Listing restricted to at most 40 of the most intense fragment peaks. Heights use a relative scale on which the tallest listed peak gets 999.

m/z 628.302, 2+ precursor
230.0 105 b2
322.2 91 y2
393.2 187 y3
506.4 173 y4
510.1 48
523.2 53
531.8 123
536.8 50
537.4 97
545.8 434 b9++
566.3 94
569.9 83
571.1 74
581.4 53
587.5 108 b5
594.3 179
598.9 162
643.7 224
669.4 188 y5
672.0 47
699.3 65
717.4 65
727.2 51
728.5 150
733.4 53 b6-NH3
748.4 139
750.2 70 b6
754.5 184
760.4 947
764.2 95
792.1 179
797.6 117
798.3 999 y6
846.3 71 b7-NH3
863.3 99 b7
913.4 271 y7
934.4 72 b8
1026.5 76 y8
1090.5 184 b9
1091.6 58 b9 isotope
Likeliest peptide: DNIDEYLARF [secure]
Modified residues: none
Calculated monoisotopic mass: 1254.5881 Da
Cleavages seen: 8 of 9
Source protein: Fatty acid synthase subunit alpha (fas2, Q10289)
Protein positions: 1571-1580
Protein's organism: Schizosaccharomyces pombe

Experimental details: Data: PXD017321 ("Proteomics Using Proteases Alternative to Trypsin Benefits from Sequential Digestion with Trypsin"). Sample source (organism): Schizosaccharomyces pombe OY26. Data were collected with CID fragmentation on LTQ Orbitrap Elite. Fragment masses are of low resolution, good to about 0.5 m/z.